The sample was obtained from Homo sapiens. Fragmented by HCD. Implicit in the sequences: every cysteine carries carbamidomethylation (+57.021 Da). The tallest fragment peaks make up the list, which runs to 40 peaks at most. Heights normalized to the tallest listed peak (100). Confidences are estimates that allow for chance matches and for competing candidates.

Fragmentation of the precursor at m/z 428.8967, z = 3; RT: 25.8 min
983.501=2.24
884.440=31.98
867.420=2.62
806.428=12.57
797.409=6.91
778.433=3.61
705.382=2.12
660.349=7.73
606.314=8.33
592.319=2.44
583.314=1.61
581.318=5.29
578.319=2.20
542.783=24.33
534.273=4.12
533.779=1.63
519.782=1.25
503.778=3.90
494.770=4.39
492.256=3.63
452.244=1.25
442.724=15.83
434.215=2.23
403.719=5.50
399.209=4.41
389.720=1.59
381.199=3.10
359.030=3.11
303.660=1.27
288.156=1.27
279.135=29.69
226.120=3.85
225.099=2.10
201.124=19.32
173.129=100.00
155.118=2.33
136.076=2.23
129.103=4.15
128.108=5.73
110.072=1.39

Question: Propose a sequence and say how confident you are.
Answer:
#1 TVTVSHRPQPY: 99%

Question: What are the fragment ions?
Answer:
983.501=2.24 [y8]
884.440=31.98 [y7]
867.420=2.62 [y7-NH3]
806.428=12.57 [none]
797.409=6.91 [y6]
778.433=3.61 [none]
705.382=2.12 [none]
660.349=7.73 [y5]
606.314=8.33 [none]
592.319=2.44 [y10²⁺]
583.314=1.61 [y10-H2O²⁺]
581.318=5.29 [none]
578.319=2.20 [none]
542.783=24.33 [y9²⁺]
534.273=4.12 [y9-NH3²⁺]
533.779=1.63 [y9-H2O²⁺]
519.782=1.25 [none]
503.778=3.90 [b9²⁺]
494.770=4.39 [b9-H2O²⁺]
492.256=3.63 [y8²⁺]
452.244=1.25 [none]
442.724=15.83 [y7²⁺]
434.215=2.23 [y7-NH3²⁺]
403.719=5.50 [none]
399.209=4.41 [y6²⁺]
389.720=1.59 [none]
381.199=3.10 [int SHR]
359.030=3.11 [none]
303.660=1.27 [none]
288.156=1.27 [int TVS]
279.135=29.69 [y2]
226.120=3.85 [int PQ]
225.099=2.10 [int SH]
201.124=19.32 [b2]
173.129=100.00 [a2]
155.118=2.33 [none]
136.076=2.23 [Imm-Y]
129.103=4.15 [none]
128.108=5.73 [none]
110.072=1.39 [Imm-H]